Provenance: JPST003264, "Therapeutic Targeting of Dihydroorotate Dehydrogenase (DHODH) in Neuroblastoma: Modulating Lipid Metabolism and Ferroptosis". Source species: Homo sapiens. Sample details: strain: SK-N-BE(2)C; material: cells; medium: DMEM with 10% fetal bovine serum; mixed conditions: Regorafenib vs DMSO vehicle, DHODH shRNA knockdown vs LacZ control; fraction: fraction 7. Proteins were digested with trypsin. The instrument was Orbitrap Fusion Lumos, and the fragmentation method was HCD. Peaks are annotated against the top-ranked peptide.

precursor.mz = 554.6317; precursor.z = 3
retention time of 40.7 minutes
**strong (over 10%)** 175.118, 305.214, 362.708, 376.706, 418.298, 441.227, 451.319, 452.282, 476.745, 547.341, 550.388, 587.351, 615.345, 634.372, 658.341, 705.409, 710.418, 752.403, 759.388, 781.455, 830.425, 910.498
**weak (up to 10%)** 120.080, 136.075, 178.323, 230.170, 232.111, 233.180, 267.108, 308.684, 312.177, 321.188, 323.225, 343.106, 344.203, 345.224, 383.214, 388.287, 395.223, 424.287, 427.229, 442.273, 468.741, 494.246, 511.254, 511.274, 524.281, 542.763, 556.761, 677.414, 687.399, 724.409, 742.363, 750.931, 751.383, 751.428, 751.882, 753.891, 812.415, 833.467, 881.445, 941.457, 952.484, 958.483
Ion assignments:
120.080,imm. F
136.075,imm. Y
267.108,internal-HE
305.214,tag ion
376.706,b3++
424.287,a1
441.227,b4++
451.319,y1
452.282,b1
476.745,b5++
524.281,y6++
550.388,y2
556.761,b6++
587.351,a2
615.345,b2
710.418,y3
724.409,a3
752.403,b3
781.455,y4
881.445,b4
910.498,y5
952.484,b5
Proposed sequence: (tmtpro)-FYHEAC(cam)VK(tmtpro) - 90%
Chemical formula: C64[13C]14H118N14[15N]4O19S | Protein: Histone-lysine N-methyltransferase NSD2 (NSD2, O96028) | Location: 738-745 | Organism: Homo sapiens | Observed mass: 1660.873 Da | Order not fixed by the main ion series: none